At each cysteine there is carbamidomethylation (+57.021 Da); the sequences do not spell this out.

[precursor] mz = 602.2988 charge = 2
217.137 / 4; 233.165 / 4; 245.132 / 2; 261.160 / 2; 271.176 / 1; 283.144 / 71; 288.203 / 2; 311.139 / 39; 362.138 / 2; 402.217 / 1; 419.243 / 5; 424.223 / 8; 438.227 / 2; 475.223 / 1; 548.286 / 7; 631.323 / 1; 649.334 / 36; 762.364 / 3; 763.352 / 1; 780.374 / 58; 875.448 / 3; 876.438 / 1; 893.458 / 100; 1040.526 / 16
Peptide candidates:
1. YFLMTEMLR 99%
Molecular formula: C55H86N12O14S2
Error: +0.2 ppm
Explained intensity: 100%
Bond coverage: 7 of 8
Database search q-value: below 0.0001
Protein match: Oxidoreductase-like protein (CTHT_0050220, G0SBG8)
Species: Chaetomium thermophilum
Residues the ladder does not order: L8-R9
Peak identities: internal LM-CO (217.14) | internal FL-CO (233.17) | internal LM (245.13) | internal FL (261.16) | y(2)-NH3 (271.18) | a(2) (283.14) | y(2) (288.20) | b(2) (311.14) | internal MTE (362.14) | y(3)-NH3 (402.22) | y(3) (419.24) | b(3) (424.22) | y(7)-H2O²⁺ (438.23) | internal LMTE (475.22) | y(4) (548.29) | y(5)-H2O (631.32) | y(5) (649.33) | y(6)-H2O (762.36) | y(6)-NH3 (763.35) | y(6) (780.37) | y(7)-H2O (875.45) | y(7)-NH3 (876.44) | y(7) (893.46) | y(8) (1040.53)

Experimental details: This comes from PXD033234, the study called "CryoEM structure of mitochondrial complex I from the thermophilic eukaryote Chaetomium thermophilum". organism=Thermochaetoides thermophila. Recorded for this sample: material: purified mitochondrial complex I. Enzyme used for proteolysis: trypsin. Fragmentation by HCD; spectra measured on Orbitrap Fusion Lumos.